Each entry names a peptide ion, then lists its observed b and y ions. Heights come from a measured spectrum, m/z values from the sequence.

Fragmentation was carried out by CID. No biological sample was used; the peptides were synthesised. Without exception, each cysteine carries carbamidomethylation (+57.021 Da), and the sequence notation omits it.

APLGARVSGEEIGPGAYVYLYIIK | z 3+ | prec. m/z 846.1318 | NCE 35
(260.1969,2) y2
(282.1812,1) b3
(283.6741,1) b6++
(339.2027,1) b4
(373.2809,5) y3
(456.2837,1) y7++
(469.7563,2) b10++
(534.2776,16) b11++
(536.3442,15) y4
(537.8153,4) y8++
(566.3409,2) b6
(573.3339,2) y9++
(590.8196,17) b12++
(601.8446,2) y10++
(619.3304,24) b13++
(649.4283,8) y5
(650.3710,100) y11++
(665.4093,6) b7
(667.8568,6) b14++
(678.8817,54) y12++
(696.3675,19) b15++
(731.8860,52) b16++
(735.4238,17) y13++
(752.4413,5) b8
(799.9451,6) y14++
(809.4628,5) b9
(812.4916,33) y6
(813.4177,48) b17++
(862.9520,12) b18++
(892.9771,2) y16++
(911.5601,28) y7
(936.4931,3) y17++
(938.5054,5) b10
(944.4836,11) b19++
(986.0273,4) y18++
(1001.0256,20) b20++
(1064.0779,3) y19++
(1067.5480,22) b11
(1074.6234,44) y8
(1082.5573,14) b21++
(1099.5964,3) y20++
(1128.1072,7) y21++
(1139.0994,6) b22++
(1145.6605,15) y9
(1180.6321,37) b12
(1184.6492,2) y22++
(1195.6414,9) b23++
(1202.6820,6) y10
(1237.6536,42) b13
(1299.7347,34) y11
(1356.7562,25) y12
(1469.8402,2) y13

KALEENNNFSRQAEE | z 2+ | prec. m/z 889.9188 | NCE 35
(313.2234,3) b3
(442.2660,6) b4
(476.1987,4) y4
(571.3086,8) b5
(632.2998,20) y5
(652.3231,9) b11++
(669.2895,2) y11++
(685.3515,6) b6
(716.3524,33) b12++
(719.3318,37) y6
(733.8107,2) y12++
(751.8710,65) b13++
(790.3528,7) y13++
(799.3945,18) b7
(816.3923,100) b14++
(825.8713,20) y14++
(866.4003,24) y7
(913.4374,6) b8
(980.4432,20) y8
(1060.5059,14) b9
(1094.4861,21) y9
(1147.5378,7) b10
(1208.5291,39) y10
(1303.6389,23) b11
(1337.5717,32) y11
(1431.6975,3) b12
(1466.6143,19) y12
(1502.7346,2) b13
(1579.6984,13) y13
(1650.7355,13) y14

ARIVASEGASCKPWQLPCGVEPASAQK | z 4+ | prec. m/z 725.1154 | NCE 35
(301.1689,1) y6++
(346.2085,1) y3
(415.2243,1) y8++
(428.2378,3) b9++
(433.2405,2) y4
(471.7538,3) b10++
(504.2776,1) y5
(505.2575,1) b14+++
(511.3351,4) b5
(547.9437,10) b15+++
(551.7691,1) b11++
(572.2768,80) y11++
(585.6384,14) b16+++
(598.3671,1) b6
(601.3304,18) y6
(615.8166,4) b12++
(617.9893,4) b17+++
(628.8188,9) y12++
(652.6537,1) y17+++
(664.3430,2) b13++
(671.3329,3) b18+++
(681.6644,3) y18+++
(690.3400,5) b19+++
(692.8481,10) y13++
(705.3434,2) y19+++
(730.3730,1) y7
(757.3826,5) b14++
(766.3770,9) b21+++
(767.3648,4) y21+++
(784.4312,2) b8
(785.8878,2) y14++
(798.7280,3) b22+++
(821.4119,38) b15++
(822.4070,13) b23+++
(829.4414,5) y8
(834.4141,3) y15++
(851.4177,2) b24+++
(853.0773,1) y24+++
(855.4683,4) b9
(875.0967,1) b25+++
(877.9540,100) b16++
(886.4629,5) y9
(890.7720,2) y25+++
(917.7829,2) b26+++
(942.5003,2) b10
(978.4769,2) y17++
(1006.4957,4) b18++
(1035.0063,7) b19++
(1046.4935,3) y10
(1084.5406,2) b20++
(1086.0222,2) y20++
(1102.5310,2) b11
(1143.5463,16) y11
(1149.0619,3) b21++
(1150.5436,2) y21++

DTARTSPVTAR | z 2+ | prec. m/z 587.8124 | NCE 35
(175.1190,2) y1
(347.2037,2) y3
(444.2201,3) b4
(465.2380,1) b9++
(479.7751,6) y9++
(530.2989,100) y10++
(543.3250,6) y5
(545.2678,1) b5
(630.3569,5) y6
(632.2998,2) b6
(731.4046,10) y7
(828.4210,5) b8
(929.4687,2) b9
(1000.5058,5) b10

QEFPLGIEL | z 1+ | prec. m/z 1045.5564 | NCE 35
(405.1768,2) b3
(544.3341,2) y5
(615.3137,6) b5
(641.3868,100) y6
(672.3351,7) b6
(785.4192,54) b7
(788.4553,51) y7
(914.4618,45) b8

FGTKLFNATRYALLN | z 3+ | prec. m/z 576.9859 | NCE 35
(246.1448,5) y2
(359.2289,5) y3
(440.2398,2) b8++
(490.7636,1) b9++
(568.8142,5) b10++
(650.3458,2) b11++
(685.8644,37) b12++
(742.4064,46) b13++
(749.4304,2) y6
(798.9485,100) b14++
(808.4352,1) b7

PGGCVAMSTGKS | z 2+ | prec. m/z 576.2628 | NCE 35
(212.1030,9) b3
(234.1448,5) y2
(291.1663,9) y3
(341.1654,5) y7++
(372.1336,21) b4
(390.6996,12) y8++
(392.2140,14) y4
(470.7150,16) y9++
(471.2020,47) b5
(479.2460,56) y5
(499.2257,7) y10++
(523.7415,100) b11++
(527.7365,14) y11++
(542.2391,44) b6
(610.2865,26) y6
(673.2796,49) b7
(681.3236,53) y7
(760.3116,14) b8
(780.3920,23) y8
(861.3593,12) b9
(918.3808,12) b10
(940.4227,7) y9
(997.4442,19) y10
(1046.4757,5) b11
(1054.4656,23) y11